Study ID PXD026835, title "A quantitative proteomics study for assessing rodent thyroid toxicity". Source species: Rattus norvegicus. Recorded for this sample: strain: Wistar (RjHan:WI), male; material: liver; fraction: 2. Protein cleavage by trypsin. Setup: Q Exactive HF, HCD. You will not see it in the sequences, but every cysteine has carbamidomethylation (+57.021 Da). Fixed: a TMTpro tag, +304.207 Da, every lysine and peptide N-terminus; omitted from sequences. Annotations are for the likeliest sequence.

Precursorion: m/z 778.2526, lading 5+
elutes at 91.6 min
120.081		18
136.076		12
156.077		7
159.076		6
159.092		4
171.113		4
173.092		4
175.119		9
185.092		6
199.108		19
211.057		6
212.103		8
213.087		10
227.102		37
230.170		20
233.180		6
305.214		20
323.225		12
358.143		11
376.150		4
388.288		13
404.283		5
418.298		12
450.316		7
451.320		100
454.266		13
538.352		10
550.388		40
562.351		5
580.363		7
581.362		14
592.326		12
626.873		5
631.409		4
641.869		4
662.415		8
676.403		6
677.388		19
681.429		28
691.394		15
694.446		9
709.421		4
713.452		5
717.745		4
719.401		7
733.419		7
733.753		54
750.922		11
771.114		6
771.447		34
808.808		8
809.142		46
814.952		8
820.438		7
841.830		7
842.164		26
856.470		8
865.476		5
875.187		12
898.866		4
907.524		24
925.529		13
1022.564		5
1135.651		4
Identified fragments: 451.320: y1 +K, 550.388: y2 +V, 681.429: y3 +M, 907.524: y5 +PE, 454.266: y5²⁺, 592.326: b3 +TAD, 820.438: b5 +LD, 626.873: b6²⁺ +K, 691.394: b7²⁺ +E, 676.403: b10³⁺ +VNK, 733.753: b12³⁺ +GD, 771.447: b13³⁺ +I, 809.142: b14³⁺ +L, 842.164: b15³⁺ +V, 875.187: b16³⁺ +V, 898.866: b17³⁺ +A, 159.076: int(TG), 171.113: int(VA), 173.092: int(AT), 199.108: int(PE-CO), 227.102: int(PE), 358.143: int(PEM), 562.351: int(KE), 719.401: int(NKGD), 305.214: cleaved tag
Sequences that fit:
#1 TADLDKEVNKGDILVVATGQPEMVK (0.99)
Calculated monoisotopic mass: 3886.2232 Da | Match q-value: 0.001 | Source protein: C-1-tetrahydrofolate synthase, cytoplasmic (Mthfd1, P27653) | Residues whose order the peaks leave open: T1-D3, L4-D5, V8-K10, G11-D12, T18-Q20, P21-E22